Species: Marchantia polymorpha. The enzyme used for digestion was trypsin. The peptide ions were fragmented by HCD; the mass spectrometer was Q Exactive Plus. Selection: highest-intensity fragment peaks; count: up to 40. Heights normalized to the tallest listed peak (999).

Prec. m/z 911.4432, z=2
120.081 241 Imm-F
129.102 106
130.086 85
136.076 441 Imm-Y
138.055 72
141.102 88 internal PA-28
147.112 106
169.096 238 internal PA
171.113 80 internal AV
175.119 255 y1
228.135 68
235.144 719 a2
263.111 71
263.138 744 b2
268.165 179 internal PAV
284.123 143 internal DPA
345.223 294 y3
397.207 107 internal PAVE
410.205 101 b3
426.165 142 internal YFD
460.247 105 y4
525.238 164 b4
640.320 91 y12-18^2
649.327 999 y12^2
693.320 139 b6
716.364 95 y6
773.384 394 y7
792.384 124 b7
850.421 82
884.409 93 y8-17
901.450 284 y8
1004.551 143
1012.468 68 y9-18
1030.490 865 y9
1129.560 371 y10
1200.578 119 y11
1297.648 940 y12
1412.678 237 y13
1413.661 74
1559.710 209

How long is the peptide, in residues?
Its length is 16 residues.

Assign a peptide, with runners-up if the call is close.
VYFDPAVEQGQQDGLR
Assignment confidence: secure, 99%

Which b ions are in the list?
b2, b3, b4, b6 and b7.

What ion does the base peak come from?
m/z 649.327 corresponds to y12^2, i.e. the last 12 residues (PAVEQGQQDGLR), charge 2+.

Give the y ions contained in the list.
y1, y3, y4, y6, y7, y8, y9, y10, y11, y12 and y13.